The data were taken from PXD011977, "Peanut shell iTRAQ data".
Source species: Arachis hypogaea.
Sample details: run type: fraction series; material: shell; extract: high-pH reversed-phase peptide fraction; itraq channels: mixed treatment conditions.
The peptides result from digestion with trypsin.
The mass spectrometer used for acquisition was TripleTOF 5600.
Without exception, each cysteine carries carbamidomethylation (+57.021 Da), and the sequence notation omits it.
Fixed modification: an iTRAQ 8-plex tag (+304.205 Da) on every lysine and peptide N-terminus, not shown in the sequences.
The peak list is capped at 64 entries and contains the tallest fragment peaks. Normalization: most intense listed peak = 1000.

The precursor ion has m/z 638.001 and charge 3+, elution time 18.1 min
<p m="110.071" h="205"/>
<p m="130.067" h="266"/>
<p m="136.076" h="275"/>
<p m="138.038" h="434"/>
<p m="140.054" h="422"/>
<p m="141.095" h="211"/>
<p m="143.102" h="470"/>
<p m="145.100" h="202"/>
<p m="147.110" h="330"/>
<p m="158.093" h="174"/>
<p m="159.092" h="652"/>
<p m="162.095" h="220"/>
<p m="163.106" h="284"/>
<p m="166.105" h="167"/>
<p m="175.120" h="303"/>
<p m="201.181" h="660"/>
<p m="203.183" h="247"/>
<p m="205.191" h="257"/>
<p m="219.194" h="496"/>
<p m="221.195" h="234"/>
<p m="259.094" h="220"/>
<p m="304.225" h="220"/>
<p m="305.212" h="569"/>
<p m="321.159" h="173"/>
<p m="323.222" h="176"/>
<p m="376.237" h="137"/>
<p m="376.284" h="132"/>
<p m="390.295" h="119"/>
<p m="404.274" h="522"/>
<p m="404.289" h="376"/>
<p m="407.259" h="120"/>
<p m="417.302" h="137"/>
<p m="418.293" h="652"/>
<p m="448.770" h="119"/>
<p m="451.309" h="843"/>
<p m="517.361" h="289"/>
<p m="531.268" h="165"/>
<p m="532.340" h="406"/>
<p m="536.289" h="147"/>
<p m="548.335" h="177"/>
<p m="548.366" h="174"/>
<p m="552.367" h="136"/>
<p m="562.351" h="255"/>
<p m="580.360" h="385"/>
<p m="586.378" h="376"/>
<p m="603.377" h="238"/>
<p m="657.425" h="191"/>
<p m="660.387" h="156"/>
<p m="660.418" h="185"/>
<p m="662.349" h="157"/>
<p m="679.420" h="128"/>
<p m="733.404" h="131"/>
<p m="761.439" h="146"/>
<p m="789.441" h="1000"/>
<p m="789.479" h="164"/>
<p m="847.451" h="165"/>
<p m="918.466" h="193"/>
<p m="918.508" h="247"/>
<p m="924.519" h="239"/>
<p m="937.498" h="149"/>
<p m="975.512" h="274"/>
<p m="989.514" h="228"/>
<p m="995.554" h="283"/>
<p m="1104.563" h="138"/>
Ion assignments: y2 +EK = 580.36, y3 +V = 679.42, y5 +EE = 937.50, b1 +V = 404.27, b2 +Q = 532.34, b3 +A = 603.38, b4 +G = 660.39, b5 +E = 789.44, b6 +W = 975.51, b7 +E = 1104.56, y2-18 = 562.35, a1 = 376.28, a5 = 761.44, imm W = 159.09, intact tag = 305.21
Interpretation: VQAGEWEEVEK, very strong, 99%
Modifications: only the fixed ones; Elemental formula: C71[13C]14H134N20[15N]2O27; Calculated monoisotopic mass: 1911.0199 Da; Share of listed intensity explained: 29%; Backbone bonds with an ion: 9 of 10; Neutral mass: 1910.981 Da